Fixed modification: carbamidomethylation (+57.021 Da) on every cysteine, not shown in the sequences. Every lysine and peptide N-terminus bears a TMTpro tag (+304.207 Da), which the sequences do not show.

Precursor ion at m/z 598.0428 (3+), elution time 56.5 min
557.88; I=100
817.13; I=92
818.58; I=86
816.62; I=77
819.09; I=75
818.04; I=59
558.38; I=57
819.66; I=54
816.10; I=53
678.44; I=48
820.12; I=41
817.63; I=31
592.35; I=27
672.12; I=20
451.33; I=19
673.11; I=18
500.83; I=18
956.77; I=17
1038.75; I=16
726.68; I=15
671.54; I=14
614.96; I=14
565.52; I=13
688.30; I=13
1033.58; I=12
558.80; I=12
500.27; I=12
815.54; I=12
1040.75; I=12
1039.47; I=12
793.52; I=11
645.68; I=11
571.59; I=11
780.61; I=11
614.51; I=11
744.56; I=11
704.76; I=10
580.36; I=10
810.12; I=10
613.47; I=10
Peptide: KVYDLNK - firm, 99%
Mass error: -0.6 ppm
Explained intensity: 30%
Cleavages seen: 5 of 6
Measured neutral mass: 1791.107 Da
Stretches of unproven order: K1-V2
Explained peaks:
y1+: 451.33
b4++: 557.88
y2+: 565.52
prec-H2O+++: 592.35
b5++: 614.51
b6++: 671.54
y3+: 678.44
y4+: 793.52
b2-H2O+: 818.58
y5+: 956.77

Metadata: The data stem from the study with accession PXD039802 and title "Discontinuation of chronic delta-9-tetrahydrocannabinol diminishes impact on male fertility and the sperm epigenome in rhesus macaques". Sample from Macaca mulatta. Recorded for this sample: run type: fraction series; material: seminal fluid; mixed conditions: pre-THC, moderate THC, heavy THC and post-discontinuation samples plus pooled reference. Enzyme used for proteolysis: trypsin. The experiment used Orbitrap Fusion as its mass spectrometer. Fragment m/z values are accurate only to about 0.5.